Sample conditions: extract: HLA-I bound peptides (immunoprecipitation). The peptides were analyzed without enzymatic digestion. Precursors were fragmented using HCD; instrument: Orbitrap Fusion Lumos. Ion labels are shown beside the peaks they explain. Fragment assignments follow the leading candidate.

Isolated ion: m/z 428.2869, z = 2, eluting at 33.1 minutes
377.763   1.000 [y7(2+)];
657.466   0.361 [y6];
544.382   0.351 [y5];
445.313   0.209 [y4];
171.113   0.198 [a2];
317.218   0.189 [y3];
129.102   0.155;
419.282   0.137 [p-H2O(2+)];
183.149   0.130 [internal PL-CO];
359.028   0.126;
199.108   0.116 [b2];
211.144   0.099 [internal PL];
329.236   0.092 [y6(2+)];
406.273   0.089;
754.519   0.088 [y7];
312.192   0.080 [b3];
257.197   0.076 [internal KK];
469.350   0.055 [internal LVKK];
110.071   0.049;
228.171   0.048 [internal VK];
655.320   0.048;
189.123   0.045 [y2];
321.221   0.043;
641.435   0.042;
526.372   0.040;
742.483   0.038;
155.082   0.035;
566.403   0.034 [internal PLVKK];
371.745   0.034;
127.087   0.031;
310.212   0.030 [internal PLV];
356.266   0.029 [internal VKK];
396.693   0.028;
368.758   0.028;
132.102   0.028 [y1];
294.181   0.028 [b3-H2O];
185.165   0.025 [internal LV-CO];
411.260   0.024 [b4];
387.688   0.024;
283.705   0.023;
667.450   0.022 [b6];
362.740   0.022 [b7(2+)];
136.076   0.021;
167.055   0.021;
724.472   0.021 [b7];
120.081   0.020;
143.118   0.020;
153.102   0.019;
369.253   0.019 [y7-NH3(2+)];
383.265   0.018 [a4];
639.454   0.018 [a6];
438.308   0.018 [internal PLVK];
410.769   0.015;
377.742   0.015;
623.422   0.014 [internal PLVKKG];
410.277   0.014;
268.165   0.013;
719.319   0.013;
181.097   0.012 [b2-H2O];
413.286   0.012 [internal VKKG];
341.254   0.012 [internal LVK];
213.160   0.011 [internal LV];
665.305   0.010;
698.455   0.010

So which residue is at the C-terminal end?
That is leucine or isoleucine (L/I).

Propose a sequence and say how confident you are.
* TPLVKKGL: 99%